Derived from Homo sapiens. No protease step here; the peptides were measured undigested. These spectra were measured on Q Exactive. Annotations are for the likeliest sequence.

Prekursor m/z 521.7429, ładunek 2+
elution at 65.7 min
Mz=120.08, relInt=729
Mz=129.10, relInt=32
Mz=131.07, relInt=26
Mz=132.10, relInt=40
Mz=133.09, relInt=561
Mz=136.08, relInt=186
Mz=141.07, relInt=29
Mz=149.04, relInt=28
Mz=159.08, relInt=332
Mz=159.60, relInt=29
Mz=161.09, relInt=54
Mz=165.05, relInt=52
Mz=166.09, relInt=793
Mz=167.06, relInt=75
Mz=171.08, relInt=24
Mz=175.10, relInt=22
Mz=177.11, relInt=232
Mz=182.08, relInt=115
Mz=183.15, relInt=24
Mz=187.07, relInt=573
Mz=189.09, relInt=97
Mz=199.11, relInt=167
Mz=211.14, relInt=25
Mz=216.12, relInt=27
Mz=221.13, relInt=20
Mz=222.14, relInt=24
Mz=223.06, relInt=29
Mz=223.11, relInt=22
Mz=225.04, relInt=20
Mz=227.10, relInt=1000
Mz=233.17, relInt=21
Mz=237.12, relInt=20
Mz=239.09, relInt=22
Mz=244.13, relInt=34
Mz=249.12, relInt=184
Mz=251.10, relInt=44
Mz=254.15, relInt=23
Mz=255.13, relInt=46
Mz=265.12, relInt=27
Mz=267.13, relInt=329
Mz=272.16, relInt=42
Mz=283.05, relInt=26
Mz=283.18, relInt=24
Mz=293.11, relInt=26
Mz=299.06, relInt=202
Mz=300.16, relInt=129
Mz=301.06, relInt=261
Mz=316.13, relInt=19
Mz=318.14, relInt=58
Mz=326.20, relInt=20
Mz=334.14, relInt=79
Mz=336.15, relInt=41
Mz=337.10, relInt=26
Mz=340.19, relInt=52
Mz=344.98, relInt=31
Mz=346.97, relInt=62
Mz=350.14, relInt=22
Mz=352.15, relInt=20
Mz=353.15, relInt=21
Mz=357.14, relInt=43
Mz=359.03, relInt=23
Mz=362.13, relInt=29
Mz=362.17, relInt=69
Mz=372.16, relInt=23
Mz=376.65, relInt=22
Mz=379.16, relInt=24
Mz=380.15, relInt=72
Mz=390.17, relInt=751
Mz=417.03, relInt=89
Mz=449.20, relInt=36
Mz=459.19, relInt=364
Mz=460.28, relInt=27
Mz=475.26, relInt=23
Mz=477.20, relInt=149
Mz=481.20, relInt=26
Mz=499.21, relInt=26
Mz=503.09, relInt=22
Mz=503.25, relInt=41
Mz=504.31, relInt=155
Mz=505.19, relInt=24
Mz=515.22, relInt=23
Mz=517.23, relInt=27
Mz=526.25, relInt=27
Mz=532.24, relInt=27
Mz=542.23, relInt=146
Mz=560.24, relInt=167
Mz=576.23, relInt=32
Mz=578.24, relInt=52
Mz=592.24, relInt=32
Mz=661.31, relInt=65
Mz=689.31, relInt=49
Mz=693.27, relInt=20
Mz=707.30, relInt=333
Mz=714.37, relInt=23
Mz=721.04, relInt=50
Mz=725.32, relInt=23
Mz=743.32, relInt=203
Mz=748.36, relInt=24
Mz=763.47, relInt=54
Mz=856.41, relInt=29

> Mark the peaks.
166.09 [y1 +F], 267.13 [y2 +T], 517.23 [y4 +YS], 743.32 [y6 +PE], 856.41 [y7 +L], 187.07 [b2 +DA], 300.16 [b3 +L], 526.25 [b5 +PE], 689.31 [b6 +Y], 249.12 [y2-H2O], 336.15 [y3-H2O], 499.21 [y4-H2O], 725.32 [y6-H2O], 159.08 [a2], 272.16 [a3], 334.14 [int(YST-H2O)], 340.19 [int(LPE)], 352.15 [int(YST)], 362.13 [int(EYS-H2O)], 372.16 [int(PEY-H2O)], 380.15 [int(EYS)], 390.17 [int(PEY)], 477.20 [int(PEYS)], 503.25 [int(LPEY)], 578.24 [int(PEYST)], 136.08 [immonium Y]

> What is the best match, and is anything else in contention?
DALPEYSTF (confidence 0.99)

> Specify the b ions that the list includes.
b2, b3, b5 and b6.